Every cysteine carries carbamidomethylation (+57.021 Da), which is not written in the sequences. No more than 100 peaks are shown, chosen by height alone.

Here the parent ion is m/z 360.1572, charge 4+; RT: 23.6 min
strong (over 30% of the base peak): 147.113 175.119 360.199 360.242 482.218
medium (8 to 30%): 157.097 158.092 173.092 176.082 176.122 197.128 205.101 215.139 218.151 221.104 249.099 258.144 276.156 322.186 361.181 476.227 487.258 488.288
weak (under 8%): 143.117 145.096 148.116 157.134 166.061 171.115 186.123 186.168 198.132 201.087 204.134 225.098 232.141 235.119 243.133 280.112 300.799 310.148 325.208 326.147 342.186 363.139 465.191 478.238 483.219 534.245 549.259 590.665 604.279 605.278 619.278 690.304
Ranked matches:
- EHQDHTAHCFR	99%
Modifications: only the fixed ones
Share of listed intensity explained: 27%
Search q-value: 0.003
Source protein: ATP-binding cassette, subfamily A (ABC1), member 8a (Abca8a, D3ZCF8)
Residues: 159-169
Interpreted peaks:
- 175.119: y1+
- 482.218: y3+
- 249.099: b2-H2O+
- 322.186: y2+
- 158.092: y1-NH3+
- 176.122: y1+ 13C
- 483.219: y3+ 13C
- 619.278: y4+
- 465.191: y3-NH3+
- 690.304: y5+
- 310.148: y4++

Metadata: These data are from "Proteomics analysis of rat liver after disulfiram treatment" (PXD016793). Sample species: Rattus norvegicus. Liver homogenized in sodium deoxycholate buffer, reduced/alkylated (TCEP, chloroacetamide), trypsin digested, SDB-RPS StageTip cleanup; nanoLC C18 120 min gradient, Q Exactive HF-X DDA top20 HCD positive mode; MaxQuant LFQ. Experimental condition: strain: Sprague-Dawley; material: liver; treatment: disulfiram; dose: 100 mg/kg body weight; medium: standard diet; time: 12 weeks. Digestion protease: trypsin. Precursor fragmentation: HCD.